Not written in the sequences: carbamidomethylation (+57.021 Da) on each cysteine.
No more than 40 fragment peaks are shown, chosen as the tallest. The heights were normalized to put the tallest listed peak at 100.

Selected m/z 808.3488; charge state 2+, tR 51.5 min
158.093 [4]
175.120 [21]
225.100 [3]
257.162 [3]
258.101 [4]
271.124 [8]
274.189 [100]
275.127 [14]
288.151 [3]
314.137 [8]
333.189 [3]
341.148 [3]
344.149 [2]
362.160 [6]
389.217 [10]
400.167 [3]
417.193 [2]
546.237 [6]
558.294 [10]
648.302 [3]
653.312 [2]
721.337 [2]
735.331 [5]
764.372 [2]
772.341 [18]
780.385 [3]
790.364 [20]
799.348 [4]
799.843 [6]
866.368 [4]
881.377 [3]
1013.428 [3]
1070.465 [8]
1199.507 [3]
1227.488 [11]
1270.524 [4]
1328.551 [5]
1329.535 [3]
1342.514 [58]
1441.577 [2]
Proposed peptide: MREEGFMSGSDDVR
Estimated confidence: confident, 99%
Other possibilities: none in contention
Modified residues: none; Molecular formula: C64H102N20O25S2; Mass error: +4.0 ppm; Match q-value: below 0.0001; Order taken from the database: M1-R2, G5-F6, G9-D11
Peak assignments: {"y1-NH3": 158.093, "y1": 175.120, "y2-NH3": 257.162, "b2-NH3": 271.124, "y2": 274.189, "b2": 288.151, "y3": 389.217, "b3-NH3": 400.167, "b3": 417.193, "b4": 546.237, "y6": 648.302, "y7": 735.331, "precursor-H2O(2+)": 799.348, "precursor-NH3(2+)": 799.843, "y8": 866.368, "b7": 881.377, "y10": 1070.465, "y11": 1199.507, "b11": 1227.488, "y12": 1328.551, "b12": 1342.514, "b13": 1441.577}

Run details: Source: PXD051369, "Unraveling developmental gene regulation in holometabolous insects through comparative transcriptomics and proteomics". This sample is of Bombyx mori origin. The sample: material: whole animal; time: egg, freshly laid (white); stage: egg. Digestion: trypsin. Instrument: Orbitrap Exploris 480; fragmentation: HCD.